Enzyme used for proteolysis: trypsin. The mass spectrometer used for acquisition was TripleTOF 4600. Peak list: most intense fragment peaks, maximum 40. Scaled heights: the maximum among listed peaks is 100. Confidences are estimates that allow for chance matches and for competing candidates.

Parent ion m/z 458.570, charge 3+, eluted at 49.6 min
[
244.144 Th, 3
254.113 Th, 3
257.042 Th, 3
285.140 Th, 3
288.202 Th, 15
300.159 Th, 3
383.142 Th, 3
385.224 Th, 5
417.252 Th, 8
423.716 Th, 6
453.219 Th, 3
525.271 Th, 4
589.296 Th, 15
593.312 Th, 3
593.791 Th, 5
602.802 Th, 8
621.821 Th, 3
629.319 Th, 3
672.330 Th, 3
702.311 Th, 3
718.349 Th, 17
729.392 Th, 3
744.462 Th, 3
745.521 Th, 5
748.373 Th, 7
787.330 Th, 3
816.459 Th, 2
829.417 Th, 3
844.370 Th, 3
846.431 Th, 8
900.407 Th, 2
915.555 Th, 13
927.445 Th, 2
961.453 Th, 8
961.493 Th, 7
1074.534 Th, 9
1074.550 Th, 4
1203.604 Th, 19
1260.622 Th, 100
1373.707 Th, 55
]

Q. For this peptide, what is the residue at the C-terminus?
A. Arginine [R].

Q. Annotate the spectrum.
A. 288.202 (y2+), 300.159 (b3+), 417.252 (y3+), 423.716 (y7++), 589.296 (y5+), 593.791 (y10-NH3++), 718.349 (y6+), 829.417 (y7-NH3+), 846.431 (y7+), 961.453 (y8+), 1074.550 (y9+), 1203.604 (y10+), 1260.622 (y11+), 1373.707 (parent+)

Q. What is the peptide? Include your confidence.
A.
1. IGELDKEGDEIR - 0.99

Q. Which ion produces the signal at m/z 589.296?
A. The ion at m/z 589.296 is y5+, corresponding to the last 5 residues (GDEIR), charge 1+.

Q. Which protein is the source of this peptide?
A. GTP-binding protein 10 (gtpbp10, Q5U528), residues 106 to 117 (other genes whose proteins hold it: 1).

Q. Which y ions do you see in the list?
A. y2, y3, y5, y6, y7, y8, y9, y10 and y11.